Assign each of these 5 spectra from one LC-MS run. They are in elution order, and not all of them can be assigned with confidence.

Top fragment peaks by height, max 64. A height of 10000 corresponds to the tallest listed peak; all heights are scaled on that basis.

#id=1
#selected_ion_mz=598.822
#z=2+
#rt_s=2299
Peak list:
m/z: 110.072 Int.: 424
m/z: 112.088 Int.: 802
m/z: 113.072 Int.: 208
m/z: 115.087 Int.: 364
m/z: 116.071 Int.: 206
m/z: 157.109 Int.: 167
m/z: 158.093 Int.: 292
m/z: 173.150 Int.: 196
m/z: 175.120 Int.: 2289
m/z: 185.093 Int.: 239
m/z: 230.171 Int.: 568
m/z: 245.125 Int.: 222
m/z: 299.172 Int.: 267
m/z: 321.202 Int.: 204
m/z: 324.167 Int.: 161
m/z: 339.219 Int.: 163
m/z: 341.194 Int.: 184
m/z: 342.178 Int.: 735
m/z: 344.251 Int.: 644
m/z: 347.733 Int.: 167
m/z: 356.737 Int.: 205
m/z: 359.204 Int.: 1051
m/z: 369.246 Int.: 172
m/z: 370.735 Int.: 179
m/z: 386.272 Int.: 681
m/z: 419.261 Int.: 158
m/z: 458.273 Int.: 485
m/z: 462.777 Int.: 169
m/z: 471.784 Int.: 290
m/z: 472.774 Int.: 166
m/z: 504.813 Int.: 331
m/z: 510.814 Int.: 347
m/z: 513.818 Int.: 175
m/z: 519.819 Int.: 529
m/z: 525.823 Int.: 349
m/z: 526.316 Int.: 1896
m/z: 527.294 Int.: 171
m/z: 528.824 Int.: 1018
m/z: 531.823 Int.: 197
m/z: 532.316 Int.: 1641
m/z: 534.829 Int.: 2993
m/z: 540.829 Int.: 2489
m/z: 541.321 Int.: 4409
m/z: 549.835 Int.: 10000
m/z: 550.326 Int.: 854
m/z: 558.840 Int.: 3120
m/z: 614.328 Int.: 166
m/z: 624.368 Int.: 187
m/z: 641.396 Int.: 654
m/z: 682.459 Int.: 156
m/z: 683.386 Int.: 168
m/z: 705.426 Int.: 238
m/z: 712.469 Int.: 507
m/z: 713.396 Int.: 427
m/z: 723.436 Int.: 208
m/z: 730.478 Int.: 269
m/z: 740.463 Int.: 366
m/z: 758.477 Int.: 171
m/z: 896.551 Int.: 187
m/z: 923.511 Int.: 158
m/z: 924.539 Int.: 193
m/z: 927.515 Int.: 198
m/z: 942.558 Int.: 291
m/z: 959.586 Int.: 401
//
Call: [TMT6plex]-RVSS[Phospho]VPSR (confidence 95%)
Share of listed intensity explained: 42%
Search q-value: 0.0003
Observed mass: 1195.629 Da
Residues the ladder does not order: V2-S4, P6-S7
Peak annotations:
m/z 112.09: Imm-R-NH3
m/z 157.11: y1-H2O
m/z 158.09: y1-NH3
m/z 175.12: y1
m/z 230.17: whole tag
m/z 245.13: y2-NH3
m/z 321.20: b4-H3PO4++
m/z 341.19: y3-H2O
m/z 342.18: y3-NH3
m/z 359.20: y3
m/z 370.74: b5-H3PO4++
m/z 386.27: b1
m/z 419.26: b6-H3PO4++
m/z 458.27: y4
m/z 462.78: b7-H3PO4++
m/z 527.29: y5-H3PO4
m/z 549.84: precursor-H3PO4++
m/z 614.33: y6-H3PO4
m/z 641.40: b4-H3PO4
m/z 713.40: y7-H3PO4
m/z 740.46: b5-H3PO4
m/z 924.54: b7-H3PO4

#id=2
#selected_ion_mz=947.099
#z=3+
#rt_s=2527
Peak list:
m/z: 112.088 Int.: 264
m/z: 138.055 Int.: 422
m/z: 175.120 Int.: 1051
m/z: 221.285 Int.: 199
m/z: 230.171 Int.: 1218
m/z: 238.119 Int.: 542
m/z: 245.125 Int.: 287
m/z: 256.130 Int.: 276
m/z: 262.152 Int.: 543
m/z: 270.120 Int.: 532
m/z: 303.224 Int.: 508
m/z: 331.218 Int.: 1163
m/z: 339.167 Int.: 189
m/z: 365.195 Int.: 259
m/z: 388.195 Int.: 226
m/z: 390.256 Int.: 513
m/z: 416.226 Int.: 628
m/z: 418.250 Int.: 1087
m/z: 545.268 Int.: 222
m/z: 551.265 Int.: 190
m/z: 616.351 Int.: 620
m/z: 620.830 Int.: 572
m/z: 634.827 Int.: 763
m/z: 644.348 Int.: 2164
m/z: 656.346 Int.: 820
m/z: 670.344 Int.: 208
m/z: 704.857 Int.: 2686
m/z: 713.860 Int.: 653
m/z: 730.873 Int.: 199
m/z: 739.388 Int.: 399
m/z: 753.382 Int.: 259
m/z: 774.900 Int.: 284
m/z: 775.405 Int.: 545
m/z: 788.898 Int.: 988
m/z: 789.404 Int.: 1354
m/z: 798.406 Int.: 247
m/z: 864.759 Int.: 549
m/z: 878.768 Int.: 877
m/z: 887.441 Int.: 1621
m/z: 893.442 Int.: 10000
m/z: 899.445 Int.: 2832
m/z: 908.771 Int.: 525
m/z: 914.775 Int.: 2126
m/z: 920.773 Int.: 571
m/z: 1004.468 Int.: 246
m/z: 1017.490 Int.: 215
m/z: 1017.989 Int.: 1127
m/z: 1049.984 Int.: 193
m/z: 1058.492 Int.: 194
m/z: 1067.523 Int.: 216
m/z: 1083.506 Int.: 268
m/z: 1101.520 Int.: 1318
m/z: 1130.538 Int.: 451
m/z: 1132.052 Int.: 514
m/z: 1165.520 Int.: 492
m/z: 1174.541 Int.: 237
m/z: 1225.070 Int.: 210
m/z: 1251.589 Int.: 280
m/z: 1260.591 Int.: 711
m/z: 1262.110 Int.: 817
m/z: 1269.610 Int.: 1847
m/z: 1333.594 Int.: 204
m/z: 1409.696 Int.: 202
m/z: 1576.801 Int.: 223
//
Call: [TMT6plex]-TSPEPQRENAS[Phospho]PAPGTTAEEAM[Oxidation]SR (confidence 90%)
Share of listed intensity explained: 41%
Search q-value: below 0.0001
Observed mass: 2838.275 Da
Residues the ladder does not order: P3-E4, P5-N9, S11-A13, P14-M22
Peak annotations:
m/z 112.09: Imm-R-NH3
m/z 175.12: y1
m/z 230.17: whole tag
m/z 238.12: internal PGT-H2O
m/z 245.13: y2-NH3
m/z 256.13: internal PGT
m/z 262.15: y2
m/z 303.22: a1
m/z 331.22: b1
m/z 390.26: a2
m/z 416.23: y4-CH4SO
m/z 418.25: b2
m/z 545.27: y5-CH4SO
m/z 616.35: a4
m/z 634.83: b9++
m/z 644.35: b4
m/z 670.34: b10++
m/z 704.86: b11-H3PO4++
m/z 753.38: b12-H3PO4++
m/z 788.90: b13-H3PO4++
m/z 789.40: b13-H3PO4++ M+1
m/z 1004.47: y10-CH4SO
m/z 1101.52: y11-CH4SO
m/z 1165.52: y11
m/z 1269.61: y13-CH4SO
m/z 1576.80: b13-H3PO4

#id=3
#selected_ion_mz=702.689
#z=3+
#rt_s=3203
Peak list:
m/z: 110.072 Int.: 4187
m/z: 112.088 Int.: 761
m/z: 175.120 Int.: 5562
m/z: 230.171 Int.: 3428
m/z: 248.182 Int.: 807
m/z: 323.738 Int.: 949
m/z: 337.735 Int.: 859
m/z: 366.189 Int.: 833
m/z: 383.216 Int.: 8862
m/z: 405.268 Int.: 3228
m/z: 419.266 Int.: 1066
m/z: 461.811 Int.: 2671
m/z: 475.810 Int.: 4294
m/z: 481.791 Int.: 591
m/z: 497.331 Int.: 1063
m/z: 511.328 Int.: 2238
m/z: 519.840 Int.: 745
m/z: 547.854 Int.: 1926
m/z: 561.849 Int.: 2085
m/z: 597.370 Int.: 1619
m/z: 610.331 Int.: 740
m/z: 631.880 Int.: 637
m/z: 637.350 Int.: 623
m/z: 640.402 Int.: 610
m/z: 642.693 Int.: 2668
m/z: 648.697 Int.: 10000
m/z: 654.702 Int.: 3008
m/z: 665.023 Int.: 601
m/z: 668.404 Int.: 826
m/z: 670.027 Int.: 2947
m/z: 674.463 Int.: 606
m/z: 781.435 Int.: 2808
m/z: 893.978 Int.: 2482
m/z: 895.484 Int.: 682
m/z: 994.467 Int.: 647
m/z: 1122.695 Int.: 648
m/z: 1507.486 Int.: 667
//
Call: [TMT6plex]-SK[TMT6plex]YLATAS[Phospho]TM[Oxidation]DHAR (confidence 80%); [TMT6plex]-SK[TMT6plex]YLATAST[Phospho]M[Oxidation]DHAR (confidence 15%)
Positional isomers that this scan does not fully resolve.
Observed mass: 2105.045 Da
Peak annotations, taking the likeliest candidate:
m/z 110.07: Imm-H
m/z 112.09: Imm-R-NH3
m/z 175.12: y1
m/z 230.17: whole tag
m/z 337.74: b2++
m/z 366.19: y3-NH3
m/z 383.22: y3
m/z 419.27: b3++
m/z 475.81: b4++
m/z 511.33: b5++
m/z 561.85: b6++
m/z 597.37: b7++
m/z 631.88: b8-H3PO4++
m/z 670.03: precursor-H3PO4+++
m/z 674.46: b2
m/z 1122.70: b6

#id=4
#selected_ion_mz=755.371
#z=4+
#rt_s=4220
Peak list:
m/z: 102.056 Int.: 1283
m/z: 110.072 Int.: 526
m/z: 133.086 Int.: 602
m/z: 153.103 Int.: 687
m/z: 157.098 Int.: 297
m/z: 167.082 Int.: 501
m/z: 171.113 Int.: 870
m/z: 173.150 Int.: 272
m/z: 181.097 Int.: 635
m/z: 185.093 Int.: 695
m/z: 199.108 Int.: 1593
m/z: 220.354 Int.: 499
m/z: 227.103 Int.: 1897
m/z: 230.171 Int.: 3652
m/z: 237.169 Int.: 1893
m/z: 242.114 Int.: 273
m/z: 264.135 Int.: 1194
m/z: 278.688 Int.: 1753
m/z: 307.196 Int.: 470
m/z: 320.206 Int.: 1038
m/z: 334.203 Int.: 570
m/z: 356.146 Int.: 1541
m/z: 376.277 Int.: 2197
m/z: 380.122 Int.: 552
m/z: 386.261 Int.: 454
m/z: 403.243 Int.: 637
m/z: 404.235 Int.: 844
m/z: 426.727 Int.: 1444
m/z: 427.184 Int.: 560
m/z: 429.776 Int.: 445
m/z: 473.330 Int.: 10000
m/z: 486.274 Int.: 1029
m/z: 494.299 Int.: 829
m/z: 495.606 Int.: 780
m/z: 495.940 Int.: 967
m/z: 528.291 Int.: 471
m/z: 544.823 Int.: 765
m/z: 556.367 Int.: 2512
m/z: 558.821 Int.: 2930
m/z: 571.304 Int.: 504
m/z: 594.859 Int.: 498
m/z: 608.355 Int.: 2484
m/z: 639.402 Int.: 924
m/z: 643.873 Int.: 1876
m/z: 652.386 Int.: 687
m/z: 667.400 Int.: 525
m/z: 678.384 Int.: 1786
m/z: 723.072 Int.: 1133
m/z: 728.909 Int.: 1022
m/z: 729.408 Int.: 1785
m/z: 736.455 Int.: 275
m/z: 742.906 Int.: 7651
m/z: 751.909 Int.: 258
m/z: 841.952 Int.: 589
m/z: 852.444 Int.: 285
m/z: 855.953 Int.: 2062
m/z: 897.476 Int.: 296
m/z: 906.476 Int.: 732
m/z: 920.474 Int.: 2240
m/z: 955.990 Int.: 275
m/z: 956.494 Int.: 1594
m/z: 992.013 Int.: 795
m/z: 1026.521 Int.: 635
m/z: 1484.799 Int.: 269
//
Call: [TMT6plex]-SSPK[TMT6plex]EEVAS[Phospho]EPEEAASPTT[Phospho]PK[TMT6plex] (confidence 99%)
Share of listed intensity explained: 71%
Observed mass: 3017.455 Da
Residues the ladder does not order: S1-S2, P3-K4, S9-S16, P17-T19
Peak annotations:
m/z 102.06: Imm-E
m/z 157.10: internal SP-CO
m/z 167.08: internal SP-H2O
m/z 171.11: internal VA
m/z 181.10: internal PT-H2O
m/z 185.09: internal SP
m/z 199.11: internal PT
m/z 227.10: internal EP
m/z 230.17: whole tag
m/z 237.17: y2++
m/z 278.69: y3-H3PO4++
m/z 356.15: internal EPE
m/z 376.28: y1
m/z 380.12: internal PTT[Phospho]
m/z 404.24: b2
m/z 426.73: y5++
m/z 427.18: internal PEEA
m/z 429.78: b4++
m/z 473.33: y2
m/z 494.30: b5++
m/z 556.37: y3-H3PO4
m/z 558.82: b6++
m/z 608.36: b7++
m/z 643.87: b8++
m/z 678.38: b9-H3PO4++
m/z 742.91: b10-H3PO4++
m/z 852.44: y5
m/z 855.95: b12-H3PO4++
m/z 920.47: b13-H3PO4++
m/z 955.99: b14-H3PO4++
m/z 1484.80: b10-H3PO4

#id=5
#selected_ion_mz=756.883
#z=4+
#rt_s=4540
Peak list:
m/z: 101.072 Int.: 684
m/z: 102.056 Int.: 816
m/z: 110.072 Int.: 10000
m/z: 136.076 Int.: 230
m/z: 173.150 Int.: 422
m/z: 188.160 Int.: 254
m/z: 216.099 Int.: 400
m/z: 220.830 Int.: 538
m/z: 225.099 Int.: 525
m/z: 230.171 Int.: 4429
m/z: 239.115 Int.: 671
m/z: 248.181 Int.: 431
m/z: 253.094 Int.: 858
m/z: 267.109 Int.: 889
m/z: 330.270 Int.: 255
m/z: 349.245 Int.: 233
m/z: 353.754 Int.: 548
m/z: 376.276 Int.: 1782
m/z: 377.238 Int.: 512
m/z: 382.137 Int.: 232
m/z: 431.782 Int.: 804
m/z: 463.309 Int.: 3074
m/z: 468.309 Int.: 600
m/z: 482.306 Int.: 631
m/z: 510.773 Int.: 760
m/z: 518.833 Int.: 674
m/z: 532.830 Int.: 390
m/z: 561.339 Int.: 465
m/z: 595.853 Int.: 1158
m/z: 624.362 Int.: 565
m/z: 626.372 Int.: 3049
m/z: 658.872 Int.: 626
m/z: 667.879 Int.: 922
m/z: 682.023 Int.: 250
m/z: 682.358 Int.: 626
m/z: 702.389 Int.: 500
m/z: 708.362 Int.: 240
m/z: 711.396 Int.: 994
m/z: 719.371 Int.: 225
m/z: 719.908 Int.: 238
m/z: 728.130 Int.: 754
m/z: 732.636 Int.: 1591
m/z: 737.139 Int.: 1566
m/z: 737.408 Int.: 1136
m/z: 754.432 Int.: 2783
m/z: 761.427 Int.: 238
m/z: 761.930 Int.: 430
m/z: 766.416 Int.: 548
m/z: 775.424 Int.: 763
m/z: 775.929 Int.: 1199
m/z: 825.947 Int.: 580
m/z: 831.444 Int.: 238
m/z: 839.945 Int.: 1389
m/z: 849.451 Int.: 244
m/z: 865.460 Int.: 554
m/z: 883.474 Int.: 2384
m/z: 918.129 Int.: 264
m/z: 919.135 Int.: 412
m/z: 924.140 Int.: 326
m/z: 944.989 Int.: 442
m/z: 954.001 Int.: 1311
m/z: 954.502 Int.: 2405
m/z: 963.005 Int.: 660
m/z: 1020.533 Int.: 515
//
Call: [TMT6plex]-FK[TMT6plex]QTTGS[Phospho]GSSQELDHEQYSK[TMT6plex] (confidence 95%)
Share of listed intensity explained: 77%
Observed mass: 3023.503 Da
Residues the ladder does not order: K2-Q3, S7-D14
Peak annotations:
m/z 101.07: Imm-Q
m/z 102.06: Imm-E
m/z 110.07: Imm-H
m/z 136.08: Imm-Y
m/z 216.10: internal SQ
m/z 225.10: internal DH-CO
m/z 230.17: whole tag
m/z 239.12: internal HE-CO
m/z 253.09: internal DH
m/z 267.11: internal HE
m/z 349.25: a1
m/z 376.28: y1
m/z 377.24: b1
m/z 382.14: internal DHE
m/z 431.78: b3++
m/z 463.31: y2
m/z 482.31: b4++
m/z 510.77: y6++
m/z 532.83: b5++
m/z 561.34: b6++
m/z 595.85: b7-H3PO4++
m/z 624.36: b8-H3PO4++
m/z 626.37: y3
m/z 667.88: b9-H3PO4++
m/z 711.40: b10-H3PO4++
m/z 737.41: y4-NH3
m/z 754.43: y4
m/z 775.42: b11-H3PO4++
m/z 775.93: b11-H3PO4++ M+1
m/z 839.95: b12-H3PO4++
m/z 865.46: y5-H2O
m/z 883.47: y5
m/z 954.00: b14-H3PO4++
m/z 954.50: b14-H3PO4++ M+1
m/z 1020.53: y6

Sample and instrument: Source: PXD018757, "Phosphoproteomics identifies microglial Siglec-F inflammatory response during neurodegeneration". The sample was obtained from Mus musculus. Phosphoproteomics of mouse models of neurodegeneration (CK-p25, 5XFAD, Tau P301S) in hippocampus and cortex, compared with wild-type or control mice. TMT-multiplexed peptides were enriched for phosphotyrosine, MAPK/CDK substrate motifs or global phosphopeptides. Sample conditions: method: TMT labelled, phosphopeptide enrichment, LC-MS/MS. Enzyme: trypsin. The fragmentation method was HCD.